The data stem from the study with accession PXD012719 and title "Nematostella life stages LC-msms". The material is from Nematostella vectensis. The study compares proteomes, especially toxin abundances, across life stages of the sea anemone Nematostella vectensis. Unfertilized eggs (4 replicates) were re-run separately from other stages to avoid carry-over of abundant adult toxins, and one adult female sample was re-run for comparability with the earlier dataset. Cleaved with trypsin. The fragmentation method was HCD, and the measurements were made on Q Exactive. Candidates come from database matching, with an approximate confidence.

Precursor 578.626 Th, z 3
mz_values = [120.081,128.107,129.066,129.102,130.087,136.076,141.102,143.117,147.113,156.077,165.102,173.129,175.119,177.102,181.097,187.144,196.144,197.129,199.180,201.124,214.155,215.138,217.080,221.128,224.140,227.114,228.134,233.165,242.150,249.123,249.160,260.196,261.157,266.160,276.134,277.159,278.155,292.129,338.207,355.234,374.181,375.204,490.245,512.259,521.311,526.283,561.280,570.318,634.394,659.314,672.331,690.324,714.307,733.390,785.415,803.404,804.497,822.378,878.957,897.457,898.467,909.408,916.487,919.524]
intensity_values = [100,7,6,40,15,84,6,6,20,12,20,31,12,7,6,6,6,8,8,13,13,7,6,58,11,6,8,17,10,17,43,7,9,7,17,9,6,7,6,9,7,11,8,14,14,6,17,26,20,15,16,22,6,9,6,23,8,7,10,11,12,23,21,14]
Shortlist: {"VTSHDSSTN[Deamidated]GLINFIK": "99%"}
Formula: C75H120N20O27
Theoretical neutral mass: 1732.8632 Da
Share of listed intensity explained: 30%
Cleavages seen: 8 of 15
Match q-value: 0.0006
Protein match: Glucose-6-phosphate isomerase (NEMVEDRAFT_v1g189712, A7SGU1)
Ions assigned:
imm. F	120.081
y1-H2O	129.102
y1-NH3	130.087
y1	147.113
a2	173.129
b2	201.124
y2	260.196
y4²⁺	261.157
int. INF	375.204
y4	521.311
y5	634.394
b7	714.307
y7	804.497
y8	919.524